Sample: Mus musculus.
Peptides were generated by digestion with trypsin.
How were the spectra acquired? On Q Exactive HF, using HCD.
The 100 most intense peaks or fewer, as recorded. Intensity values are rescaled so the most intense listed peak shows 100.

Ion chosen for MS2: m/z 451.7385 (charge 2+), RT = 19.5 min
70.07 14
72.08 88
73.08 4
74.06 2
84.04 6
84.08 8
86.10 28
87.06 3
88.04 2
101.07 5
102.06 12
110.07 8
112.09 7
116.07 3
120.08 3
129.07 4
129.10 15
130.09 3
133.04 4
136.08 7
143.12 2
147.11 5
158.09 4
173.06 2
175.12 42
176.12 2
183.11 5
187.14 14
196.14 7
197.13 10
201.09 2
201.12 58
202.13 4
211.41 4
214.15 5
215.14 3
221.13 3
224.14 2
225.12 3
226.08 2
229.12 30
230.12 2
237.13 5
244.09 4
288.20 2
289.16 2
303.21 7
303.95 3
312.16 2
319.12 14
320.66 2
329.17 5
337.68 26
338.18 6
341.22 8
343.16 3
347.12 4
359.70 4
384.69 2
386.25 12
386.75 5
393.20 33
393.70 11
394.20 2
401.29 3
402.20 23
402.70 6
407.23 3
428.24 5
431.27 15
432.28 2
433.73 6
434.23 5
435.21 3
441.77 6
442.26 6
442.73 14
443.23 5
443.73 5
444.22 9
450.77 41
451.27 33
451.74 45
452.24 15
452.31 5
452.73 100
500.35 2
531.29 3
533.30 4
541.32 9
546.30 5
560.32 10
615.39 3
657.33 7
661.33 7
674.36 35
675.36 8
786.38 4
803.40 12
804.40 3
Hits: {"VENEQKR": 0.99}
Modifications: none
Formula: C36H63N13O14
Calculated mass: 901.4617 Da
Precursor error: +0.8 ppm
Explained intensity: 54%
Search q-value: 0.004
Precursor neutral mass: 901.462 Da
Cleavage: one end was not made by the enzyme
Order taken from the database: none
Labelled peaks:
- 72.08: immonium V
- 73.08: immonium V M+1
- 84.04: immonium E-H2O
- 84.08: immonium K-NH3
- 87.06: immonium N
- 101.07: immonium Q
- 102.06: immonium E
- 112.09: immonium R-NH3
- 158.09: y1-NH3
- 175.12: y1
- 176.12: y1 M+1
- 201.12: a2
- 202.13: a2 M+1
- 226.08: EN-H2O internal
- 229.12: b2
- 230.12: b2 M+1
- 244.09: EN internal
- 303.21: y2
- 329.17: y5-NH3 2+
- 337.68: y5 2+
- 338.18: y5 2+ M+1
- 343.16: b3
- 393.20: y6-H2O 2+
- 393.70: y6-H2O 2+ M+1
- 394.20: y6-H2O 2+ M+2
- 402.20: y6 2+
- 402.70: y6 2+ M+1
- 431.27: y3
- 432.28: y3 M+1
- 442.73: prec-H2O 2+
- 443.23: prec-H2O 2+ M+1
- 451.74: prec 2+
- 452.24: prec 2+ M+1
- 560.32: y4
- 657.33: y5-NH3
- 674.36: y5
- 675.36: y5 M+1
- 786.38: y6-NH3
- 803.40: y6
- 804.40: y6 M+1